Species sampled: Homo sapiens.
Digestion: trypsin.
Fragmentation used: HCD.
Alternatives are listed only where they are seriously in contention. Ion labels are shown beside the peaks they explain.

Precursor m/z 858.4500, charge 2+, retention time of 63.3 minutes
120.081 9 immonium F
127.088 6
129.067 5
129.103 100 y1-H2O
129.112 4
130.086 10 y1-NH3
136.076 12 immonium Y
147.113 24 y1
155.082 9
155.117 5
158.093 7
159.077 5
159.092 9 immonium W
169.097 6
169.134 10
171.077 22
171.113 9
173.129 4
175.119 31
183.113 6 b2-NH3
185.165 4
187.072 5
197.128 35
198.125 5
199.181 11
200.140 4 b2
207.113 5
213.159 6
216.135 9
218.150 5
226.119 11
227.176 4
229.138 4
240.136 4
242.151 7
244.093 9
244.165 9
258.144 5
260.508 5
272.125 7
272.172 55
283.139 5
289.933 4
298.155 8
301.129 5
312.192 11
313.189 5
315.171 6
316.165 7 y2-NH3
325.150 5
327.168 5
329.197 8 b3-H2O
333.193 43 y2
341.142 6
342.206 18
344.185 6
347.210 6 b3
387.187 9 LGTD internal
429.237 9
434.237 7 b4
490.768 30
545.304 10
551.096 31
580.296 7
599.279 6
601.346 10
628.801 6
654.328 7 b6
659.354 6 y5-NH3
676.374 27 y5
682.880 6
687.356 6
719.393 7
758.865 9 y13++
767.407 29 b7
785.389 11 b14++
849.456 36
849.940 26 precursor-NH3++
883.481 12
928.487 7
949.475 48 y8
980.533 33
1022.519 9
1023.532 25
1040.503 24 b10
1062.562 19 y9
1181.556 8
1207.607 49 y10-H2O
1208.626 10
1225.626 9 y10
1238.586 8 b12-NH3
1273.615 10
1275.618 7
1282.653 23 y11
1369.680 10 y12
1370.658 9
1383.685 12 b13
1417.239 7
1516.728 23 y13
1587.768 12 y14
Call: KAFSGYLGTDQSKWK
Est. probability: 0.90
Mods: none | Molecular formula: C79H118N20O23 | Theoretical neutral mass: 1714.8679 Da | Error: +10.2 ppm | Intensity explained: 46% | From protein: S-formylglutathione hydrolase (ESD, P10768) | Species: Homo sapiens | Observed mass: 1714.885 Da